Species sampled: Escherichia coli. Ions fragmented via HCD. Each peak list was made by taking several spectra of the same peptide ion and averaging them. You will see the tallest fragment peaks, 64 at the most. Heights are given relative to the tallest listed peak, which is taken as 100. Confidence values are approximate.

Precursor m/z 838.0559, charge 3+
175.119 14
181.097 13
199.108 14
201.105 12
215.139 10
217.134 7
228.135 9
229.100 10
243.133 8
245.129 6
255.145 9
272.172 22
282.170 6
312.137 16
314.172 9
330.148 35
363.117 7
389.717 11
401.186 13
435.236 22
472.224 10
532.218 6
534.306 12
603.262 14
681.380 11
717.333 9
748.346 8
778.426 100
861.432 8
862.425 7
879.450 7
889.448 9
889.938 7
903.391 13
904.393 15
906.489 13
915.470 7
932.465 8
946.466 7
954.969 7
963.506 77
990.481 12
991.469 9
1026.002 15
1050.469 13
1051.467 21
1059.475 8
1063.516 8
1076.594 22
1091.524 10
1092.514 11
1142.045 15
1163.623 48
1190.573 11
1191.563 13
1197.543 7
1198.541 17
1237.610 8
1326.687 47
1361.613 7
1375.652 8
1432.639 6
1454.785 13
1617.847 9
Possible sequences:
- MPTMAAMC[+57.0215]YKYSIGQ[+0.9840]PFVYPR | 99%
PTMs: carbamidomethylation on C8 and deamidation on Q15 | Matched intensity: 34% | Protein match: Citrate synthase (gltA, P0ABH7)
Assignments:
- 175.119: y1
- 272.172: y2
- 435.236: y3
- 534.306: y4
- 681.380: y5
- 778.426: y6
- 389.717: y6++
- 889.938: y14++
- 229.100: b2
- 330.148: b3
- 603.262: b6
- 255.145: y2-NH3
- 312.137: b3-H2O
- 201.105: a2
- 363.117: internal AMC[+57.0215]
- 401.186: internal PTMA
- 472.224: internal PTMAA